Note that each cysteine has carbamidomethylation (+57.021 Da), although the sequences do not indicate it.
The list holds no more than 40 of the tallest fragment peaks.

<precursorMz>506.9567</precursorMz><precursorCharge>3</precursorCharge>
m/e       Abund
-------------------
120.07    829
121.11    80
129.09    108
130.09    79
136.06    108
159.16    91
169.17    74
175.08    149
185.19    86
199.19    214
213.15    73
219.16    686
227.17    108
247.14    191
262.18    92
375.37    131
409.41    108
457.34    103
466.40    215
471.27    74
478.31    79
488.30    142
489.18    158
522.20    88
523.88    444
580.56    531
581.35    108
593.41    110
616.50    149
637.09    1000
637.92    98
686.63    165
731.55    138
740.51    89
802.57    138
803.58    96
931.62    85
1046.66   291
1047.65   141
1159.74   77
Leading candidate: FVILDEADKLLSR
Chance of being right: 0.99
Not ruled out: n/a
Mods: none
Calculated mass: 1517.8453 Da
Intensity explained: 73%
Cleavages seen: 12 of 12
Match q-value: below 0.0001
Species: Toxoplasma gondii
Residues whose order the peaks leave open: none
Fragment annotation:
- 175.08: y(1)
- 262.18: y(2)
- 375.37: y(3)
- 488.30: y(4)
- 616.50: y(5)
- 731.55: y(6)
- 802.57: y(7)
- 931.62: y(8)
- 466.40: y(8)++
- 1046.66: y(9)
- 523.88: y(9)++
- 1159.74: y(10)
- 580.56: y(10)++
- 637.09: y(11)++
- 686.63: y(12)++
- 247.14: b(2)
- 471.27: y(4)-NH3
- 219.16: a(2)
- 120.07: immonium F
- 1047.65: y(9) 13C

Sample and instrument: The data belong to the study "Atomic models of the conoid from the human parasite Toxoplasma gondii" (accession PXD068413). Taxonomy: Toxoplasma gondii. Cleavage enzyme: trypsin. Source instrument: Orbitrap Eclipse. Fragment tolerance: 0.5 m/z.